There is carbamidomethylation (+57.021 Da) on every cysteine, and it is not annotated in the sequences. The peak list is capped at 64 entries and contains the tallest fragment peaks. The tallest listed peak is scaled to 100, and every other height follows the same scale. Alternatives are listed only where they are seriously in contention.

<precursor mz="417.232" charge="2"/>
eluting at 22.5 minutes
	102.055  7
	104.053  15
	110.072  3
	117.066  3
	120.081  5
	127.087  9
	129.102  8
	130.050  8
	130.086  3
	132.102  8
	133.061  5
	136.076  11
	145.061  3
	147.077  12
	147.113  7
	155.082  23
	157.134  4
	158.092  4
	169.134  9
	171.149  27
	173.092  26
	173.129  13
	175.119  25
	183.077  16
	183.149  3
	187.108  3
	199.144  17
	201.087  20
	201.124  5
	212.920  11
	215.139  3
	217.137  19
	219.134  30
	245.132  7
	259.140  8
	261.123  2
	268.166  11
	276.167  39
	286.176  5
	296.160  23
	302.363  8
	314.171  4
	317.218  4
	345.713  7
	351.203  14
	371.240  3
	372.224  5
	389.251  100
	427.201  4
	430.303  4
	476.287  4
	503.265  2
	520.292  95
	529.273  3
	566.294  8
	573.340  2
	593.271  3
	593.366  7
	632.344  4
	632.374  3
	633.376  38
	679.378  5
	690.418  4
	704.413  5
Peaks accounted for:
175.119	y1
276.167	y2
389.251	y3
520.292	y4
633.376	y5
704.413	y6
201.087	b2
314.171	b3
158.092	y1-NH3
259.140	y2-NH3
371.240	y3-H2O
372.224	y3-NH3
503.265	y4-NH3
183.077	b2-H2O
296.160	b3-H2O
427.201	b4-H2O
102.055	a1
173.092	a2
286.176	a3
215.139	int(LT)
217.137	int(LM-CO)
245.132	int(LM)
104.053	immonium M
Call: EALMLTR (confidence 0.99)
PTMs: none
Molecular formula: C35H64N10O11S
Calculated monoisotopic mass: 832.4477 Da
Taxon: Legionella pneumophila
Precursor neutral mass: 832.449 Da

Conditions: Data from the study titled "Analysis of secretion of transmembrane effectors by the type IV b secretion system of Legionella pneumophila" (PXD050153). The sample was sourced from Legionella pneumophila. Proteolysis: trypsin. Spectra were recorded on Q Exactive using HCD fragmentation.